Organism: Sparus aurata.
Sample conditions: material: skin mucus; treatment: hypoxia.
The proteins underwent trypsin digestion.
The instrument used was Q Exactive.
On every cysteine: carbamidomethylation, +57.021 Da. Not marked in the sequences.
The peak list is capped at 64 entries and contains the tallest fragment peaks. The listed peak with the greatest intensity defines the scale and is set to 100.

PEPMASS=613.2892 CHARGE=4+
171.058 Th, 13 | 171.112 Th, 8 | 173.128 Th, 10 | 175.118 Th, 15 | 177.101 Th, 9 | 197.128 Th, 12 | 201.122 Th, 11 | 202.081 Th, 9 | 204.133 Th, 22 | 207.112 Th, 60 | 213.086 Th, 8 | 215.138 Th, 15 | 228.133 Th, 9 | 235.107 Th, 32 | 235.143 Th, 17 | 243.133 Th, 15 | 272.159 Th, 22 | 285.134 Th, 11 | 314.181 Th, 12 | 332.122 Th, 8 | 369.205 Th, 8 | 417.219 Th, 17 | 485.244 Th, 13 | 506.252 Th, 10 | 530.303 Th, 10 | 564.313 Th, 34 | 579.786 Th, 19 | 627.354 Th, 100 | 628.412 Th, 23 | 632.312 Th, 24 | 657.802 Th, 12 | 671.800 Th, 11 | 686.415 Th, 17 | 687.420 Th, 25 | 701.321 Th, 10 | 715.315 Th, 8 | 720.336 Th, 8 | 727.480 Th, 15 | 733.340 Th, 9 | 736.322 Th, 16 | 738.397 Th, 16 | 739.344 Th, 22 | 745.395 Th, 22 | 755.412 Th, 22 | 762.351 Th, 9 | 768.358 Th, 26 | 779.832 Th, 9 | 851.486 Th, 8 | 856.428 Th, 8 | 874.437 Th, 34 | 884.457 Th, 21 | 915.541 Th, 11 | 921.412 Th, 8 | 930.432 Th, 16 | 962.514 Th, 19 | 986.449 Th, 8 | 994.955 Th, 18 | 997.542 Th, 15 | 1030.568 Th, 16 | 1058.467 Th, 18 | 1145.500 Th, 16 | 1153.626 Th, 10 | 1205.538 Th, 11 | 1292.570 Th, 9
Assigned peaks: y2+ at 204.133; y5+ at 485.244; y6+ at 632.312; y7+ at 745.395; y8+ at 874.437; y9++ at 506.252; y10++ at 579.786; y16++ at 930.432; y17++ at 994.955; y20+++ at 739.344; y21+++ at 768.358; b2+ at 235.107; b12+ at 1292.570; y8-H2O+ at 856.428; y17-NH3++ at 986.449; a2+ at 207.112; internal SGG at 202.081; internal GGL at 228.133
Best candidate: FSGGLEDVSREDFHELFSGHGK
ID confidence: 99%
Mods: none
Calculated monoisotopic mass: 2449.1299 Da
Residues whose order the peaks leave open: G3-L5, D7-D12, S18-H20, G21-K22